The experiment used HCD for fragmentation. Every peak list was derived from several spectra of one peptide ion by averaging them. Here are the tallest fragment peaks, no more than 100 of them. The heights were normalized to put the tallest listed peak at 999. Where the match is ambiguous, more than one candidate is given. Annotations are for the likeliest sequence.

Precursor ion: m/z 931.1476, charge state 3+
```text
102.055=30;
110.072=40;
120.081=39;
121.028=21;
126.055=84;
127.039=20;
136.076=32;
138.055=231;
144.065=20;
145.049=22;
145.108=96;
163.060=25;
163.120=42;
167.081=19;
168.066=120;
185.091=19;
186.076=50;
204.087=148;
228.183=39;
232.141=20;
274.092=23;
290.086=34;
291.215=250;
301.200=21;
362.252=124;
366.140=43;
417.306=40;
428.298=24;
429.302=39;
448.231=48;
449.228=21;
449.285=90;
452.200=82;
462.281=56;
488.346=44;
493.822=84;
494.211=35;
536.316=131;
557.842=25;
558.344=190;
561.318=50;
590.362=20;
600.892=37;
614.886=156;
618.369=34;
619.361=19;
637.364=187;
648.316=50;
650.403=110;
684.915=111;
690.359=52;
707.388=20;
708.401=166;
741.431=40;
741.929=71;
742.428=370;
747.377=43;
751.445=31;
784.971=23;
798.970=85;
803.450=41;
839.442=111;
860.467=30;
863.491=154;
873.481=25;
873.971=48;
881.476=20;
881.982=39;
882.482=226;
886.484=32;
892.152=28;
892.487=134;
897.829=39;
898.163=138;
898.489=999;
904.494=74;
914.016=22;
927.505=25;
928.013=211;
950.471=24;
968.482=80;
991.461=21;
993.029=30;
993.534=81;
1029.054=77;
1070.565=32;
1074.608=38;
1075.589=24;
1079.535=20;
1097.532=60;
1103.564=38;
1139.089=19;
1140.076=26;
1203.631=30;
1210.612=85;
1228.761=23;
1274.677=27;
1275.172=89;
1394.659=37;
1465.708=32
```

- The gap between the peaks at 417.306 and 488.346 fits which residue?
  Measured gap 71.040 versus residue mass 71.037: a match to alanine (A).

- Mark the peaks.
  291.215 y1 +K(itraq4); 362.252 y2 +A; 449.285 y3 +S; 536.316 y4 +S; 637.364 y5 +T; 708.401 y6 +A; 839.442 y7 +M; 968.482 y8 +E; 1097.532 y9 +E; 1210.612 y10 +L; 417.306 b1 +(itraq4)-K(itraq4); 488.346 b2 +A; 429.302 b4^2 +PK(itraq4); 493.822 b5^2 +E; 558.344 b6^2 +E; 1228.761 b7 +L; 614.886 b7^2; 650.403 b8^2 +A; 950.471 y8-18; 1394.659 y12-98; 1465.708 y13-98; 1103.564 y18-98^2; 1139.089 y19-98^2; 684.915 b9-98^2; 742.428 b10-98^2; 798.970 b11-98^2; 863.491 b12-98^2; 928.013 b13-98^2; 993.534 b14-98^2; 1029.054 b15-98^2; 898.489 prec-98^3; 741.431 internal PK(itraq4)EEL; 102.055 immonium E; 145.108 whole tag

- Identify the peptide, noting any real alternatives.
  {"(itraq4)-K(itraq4)APK(itraq4)EELAS(ph)DLEEMATSSAK(itraq4)": "99%"}

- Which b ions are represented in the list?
  b1, b2, b4, b5, b6, b7 and b8.